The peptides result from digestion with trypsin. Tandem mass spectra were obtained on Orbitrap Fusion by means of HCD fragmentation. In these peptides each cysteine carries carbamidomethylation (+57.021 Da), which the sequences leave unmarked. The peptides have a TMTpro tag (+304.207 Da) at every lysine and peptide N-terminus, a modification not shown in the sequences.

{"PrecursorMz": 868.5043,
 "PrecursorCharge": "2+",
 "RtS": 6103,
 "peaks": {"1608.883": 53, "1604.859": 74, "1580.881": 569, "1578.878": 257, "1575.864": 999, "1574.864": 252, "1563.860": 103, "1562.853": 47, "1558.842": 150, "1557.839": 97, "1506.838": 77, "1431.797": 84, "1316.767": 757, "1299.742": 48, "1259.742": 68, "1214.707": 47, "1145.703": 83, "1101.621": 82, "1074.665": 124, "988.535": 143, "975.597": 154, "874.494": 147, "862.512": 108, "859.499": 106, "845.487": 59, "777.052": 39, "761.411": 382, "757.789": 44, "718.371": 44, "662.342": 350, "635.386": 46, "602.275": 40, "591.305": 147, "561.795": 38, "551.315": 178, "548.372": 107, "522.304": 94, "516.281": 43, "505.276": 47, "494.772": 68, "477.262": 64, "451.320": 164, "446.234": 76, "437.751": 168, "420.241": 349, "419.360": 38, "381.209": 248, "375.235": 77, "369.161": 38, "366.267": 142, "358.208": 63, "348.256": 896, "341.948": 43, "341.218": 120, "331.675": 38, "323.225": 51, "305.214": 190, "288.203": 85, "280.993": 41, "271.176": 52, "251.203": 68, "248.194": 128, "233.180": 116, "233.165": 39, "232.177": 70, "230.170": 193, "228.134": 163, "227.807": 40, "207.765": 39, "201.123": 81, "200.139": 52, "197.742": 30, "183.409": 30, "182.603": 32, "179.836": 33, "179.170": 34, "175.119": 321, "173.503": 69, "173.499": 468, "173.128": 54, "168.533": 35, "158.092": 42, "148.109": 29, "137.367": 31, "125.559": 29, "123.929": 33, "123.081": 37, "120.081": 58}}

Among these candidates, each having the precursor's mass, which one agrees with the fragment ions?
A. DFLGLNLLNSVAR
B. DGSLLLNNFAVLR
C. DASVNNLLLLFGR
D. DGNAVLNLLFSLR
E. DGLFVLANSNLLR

D, peptide DGNAVLNLLFSLR.

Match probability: 99%
Annotated peaks: 175.12 [y1 +R], 288.20 [y2 +L], 375.24 [y3 +S], 522.30 [y4 +F], 635.39 [y5 +L], 862.51 [y7 +NL], 975.60 [y8 +L], 1074.67 [y9 +V], 1145.70 [y10 +A], 1259.74 [y11 +N], 1316.77 [y12 +G], 420.24 [b1 +D], 477.26 [b2 +G], 591.31 [b3 +N], 662.34 [b4 +A], 761.41 [b5 +V], 874.49 [b6 +L], 988.54 [b7 +N], 1101.62 [b8 +L], 1214.71 [b9 +L], 158.09 [y1-NH3], 271.18 [y2-NH3], 358.21 [y3-NH3], 505.28 [y4-NH3], 845.49 [y7-NH3], 1299.74 [y12-NH3], 859.50 [prec-H2O^2], 341.22 [LNL internal], 120.08 [immonium F], 305.21 [cleaved tag]